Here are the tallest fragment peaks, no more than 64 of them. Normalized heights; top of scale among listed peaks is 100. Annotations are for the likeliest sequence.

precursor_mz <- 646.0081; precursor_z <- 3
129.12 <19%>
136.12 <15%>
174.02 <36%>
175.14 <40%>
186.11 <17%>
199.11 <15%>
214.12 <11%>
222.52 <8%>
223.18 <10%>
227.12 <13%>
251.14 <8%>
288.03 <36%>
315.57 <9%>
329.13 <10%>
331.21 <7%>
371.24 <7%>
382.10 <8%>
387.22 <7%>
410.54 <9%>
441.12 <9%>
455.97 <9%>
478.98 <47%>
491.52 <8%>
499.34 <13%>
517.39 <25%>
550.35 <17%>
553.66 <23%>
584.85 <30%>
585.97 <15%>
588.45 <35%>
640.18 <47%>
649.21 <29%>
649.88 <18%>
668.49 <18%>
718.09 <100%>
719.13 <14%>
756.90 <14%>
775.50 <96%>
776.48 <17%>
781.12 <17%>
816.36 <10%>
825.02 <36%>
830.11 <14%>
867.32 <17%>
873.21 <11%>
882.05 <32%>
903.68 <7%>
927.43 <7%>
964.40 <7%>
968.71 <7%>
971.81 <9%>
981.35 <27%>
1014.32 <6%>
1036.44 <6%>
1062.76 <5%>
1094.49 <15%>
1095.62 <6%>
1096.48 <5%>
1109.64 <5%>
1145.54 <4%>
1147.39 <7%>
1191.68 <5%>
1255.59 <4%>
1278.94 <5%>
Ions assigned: 174.02 [b1+], 175.14 [y1+], 288.03 [b2+], 315.57 [y5++], 331.21 [y2+], 387.22 [b3+], 491.52 [b8++], 517.39 [y13+++], 550.35 [y14+++], 584.85 [y10++], 588.45 [y15+++], 640.18 [parent-H2O+++], 649.21 [y11++], 718.09 [y12++], 775.50 [y13++], 825.02 [y14++], 867.32 [b7+], 882.05 [y15++], 964.40 [b8-NH3+], 981.35 [b8+], 1094.49 [b9+], 1095.62 [b9+ M+1]
Possible identities: {"(+42.01)-MNVDHEVNLLVGEIRR": "very high"}
PTMs: acetylation on the N-terminus; Elemental formula: C82H138N26O26S; Error: +1.5 ppm; Bonds covered: 12 of 15; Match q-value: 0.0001

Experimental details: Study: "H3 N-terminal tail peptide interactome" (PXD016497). The specimen is from Xenopus laevis. Sample details: material: egg extract; extract: biotinylated H3.3 N-terminal tail peptide pull-down, streptavidin beads. Proteins were cut into peptides with trypsin. Spectra were recorded on Orbitrap Fusion using HCD fragmentation. The fragment scans are low resolution (about ±0.5 m/z).